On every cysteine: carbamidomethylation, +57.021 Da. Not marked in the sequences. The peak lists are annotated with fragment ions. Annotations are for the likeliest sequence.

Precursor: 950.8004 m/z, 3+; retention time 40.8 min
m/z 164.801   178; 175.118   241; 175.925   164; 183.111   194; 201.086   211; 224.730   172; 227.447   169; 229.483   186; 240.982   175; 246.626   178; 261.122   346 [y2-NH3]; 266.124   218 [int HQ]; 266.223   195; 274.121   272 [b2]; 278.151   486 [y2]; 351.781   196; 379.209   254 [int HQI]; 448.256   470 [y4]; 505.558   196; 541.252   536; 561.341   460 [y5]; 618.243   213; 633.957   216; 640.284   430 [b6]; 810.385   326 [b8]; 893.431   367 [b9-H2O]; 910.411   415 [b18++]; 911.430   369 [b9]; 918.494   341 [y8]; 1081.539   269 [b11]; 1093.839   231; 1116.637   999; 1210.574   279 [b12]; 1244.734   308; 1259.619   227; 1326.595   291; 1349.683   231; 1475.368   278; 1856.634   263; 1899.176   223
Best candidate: ICASHAGLTLGEDGATHQILEDIGLMK (90%)
Monoisotopic mass: 2849.4052 Da | Precursor error: -9.0 ppm | Share of listed intensity explained: 45% | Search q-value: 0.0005 | Stretches of unproven order: I1-C2, A3-A6, G7-L8, L10-G11, D13-Q18, L20-D22, G24-L25, M26-K27

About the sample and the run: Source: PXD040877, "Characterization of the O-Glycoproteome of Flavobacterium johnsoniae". The specimen is from Flavobacterium johnsoniae UW101. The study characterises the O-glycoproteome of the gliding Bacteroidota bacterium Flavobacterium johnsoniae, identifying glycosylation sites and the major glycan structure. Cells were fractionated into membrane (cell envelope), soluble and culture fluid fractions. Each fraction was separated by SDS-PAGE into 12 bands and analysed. Recorded for this sample: strain: UW101; material: soluble fraction; extract: SDS-PAGE gel bands, trypsin digest. Protease for the digest: trypsin. The instrument was Orbitrap Fusion Lumos.